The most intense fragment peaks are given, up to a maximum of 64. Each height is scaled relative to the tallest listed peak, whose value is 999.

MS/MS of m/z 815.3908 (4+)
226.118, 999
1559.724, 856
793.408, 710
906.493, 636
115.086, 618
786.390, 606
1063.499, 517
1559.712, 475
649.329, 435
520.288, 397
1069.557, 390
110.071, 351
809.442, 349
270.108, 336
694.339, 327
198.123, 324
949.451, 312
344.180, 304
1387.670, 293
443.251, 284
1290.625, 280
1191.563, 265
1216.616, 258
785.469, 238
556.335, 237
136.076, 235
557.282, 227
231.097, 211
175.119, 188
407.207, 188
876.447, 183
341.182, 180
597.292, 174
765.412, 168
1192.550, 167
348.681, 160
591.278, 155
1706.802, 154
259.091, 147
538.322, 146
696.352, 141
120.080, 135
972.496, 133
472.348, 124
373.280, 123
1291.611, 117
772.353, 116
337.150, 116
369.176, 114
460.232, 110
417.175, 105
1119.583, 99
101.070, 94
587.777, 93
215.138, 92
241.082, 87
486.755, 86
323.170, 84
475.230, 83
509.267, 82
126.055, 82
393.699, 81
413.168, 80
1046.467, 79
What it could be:
1. EEPQPPPQHHVLYFPGDVQNYHEIMTR, 90%
Calculated monoisotopic mass: 3257.5353 Da; Mass error: -0.4 ppm; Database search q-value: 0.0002; Stretches of unproven order: P3-Y13, P15-D17, M25-T26
Annotated peaks:
226.118, 999 [unassigned]
1559.724, 856 [y13]
793.408, 710 [unassigned]
906.493, 636 [unassigned]
115.086, 618 [unassigned]
786.390, 606 [y6]
1063.499, 517 [y8]
1559.712, 475 [unassigned]
649.329, 435 [y5]
520.288, 397 [y4]
1069.557, 390 [unassigned]
110.071, 351 [Imm-H]
809.442, 349 [unassigned]
270.108, 336 [int PGD]
694.339, 327 [int PPPQHH]
198.123, 324 [unassigned]
949.451, 312 [y7]
344.180, 304 [unassigned]
1387.670, 293 [unassigned]
443.251, 284 [unassigned]
1290.625, 280 [y10]
1191.563, 265 [y9]
1216.616, 258 [unassigned]
785.469, 238 [unassigned]
556.335, 237 [unassigned]
136.076, 235 [Imm-Y]
557.282, 227 [int PPPQH]
231.097, 211 [a2]
175.119, 188 [y1]
407.207, 188 [y3]
876.447, 183 [unassigned]
341.182, 180 [unassigned]
597.292, 174 [int PPQHH]
765.412, 168 [unassigned]
1192.550, 167 [unassigned]
348.681, 160 [unassigned]
591.278, 155 [unassigned]
1706.802, 154 [y14]
259.091, 147 [b2]
538.322, 146 [unassigned]
696.352, 141 [int PPQHHV]
120.080, 135 [Imm-F]
972.496, 133 [unassigned]
472.348, 124 [unassigned]
373.280, 123 [unassigned]
1291.611, 117 [unassigned]
772.353, 116 [unassigned]
337.150, 116 [unassigned]
369.176, 114 [int PGDV]
460.232, 110 [int PPQH]
417.175, 105 [int FPGD]
1119.583, 99 [unassigned]
101.070, 94 [Imm-Q]
587.777, 93 [y9-NH3^2]
215.138, 92 [unassigned]
241.082, 87 [b2-H2O]
486.755, 86 [unassigned]
323.170, 84 [int PQP]
475.230, 83 [y7^2]
509.267, 82 [unassigned]
126.055, 82 [unassigned]
393.699, 81 [y6^2]
413.168, 80 [unassigned]
1046.467, 79 [y8-NH3]

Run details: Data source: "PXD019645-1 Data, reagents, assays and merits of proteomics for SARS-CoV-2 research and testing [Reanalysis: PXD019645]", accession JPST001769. The data also served to build spectral libraries for DIA and PRM assays of SARS-CoV-2 proteins. Cell line proteomes, likely fractionated for deep coverage and in part stable isotope labelled; LC-MS/MS on Orbitrap Fusion Lumos; reprocessed with MaxQuant. Proteins were proteolysed with trypsin. Data acquired on Orbitrap Fusion Lumos.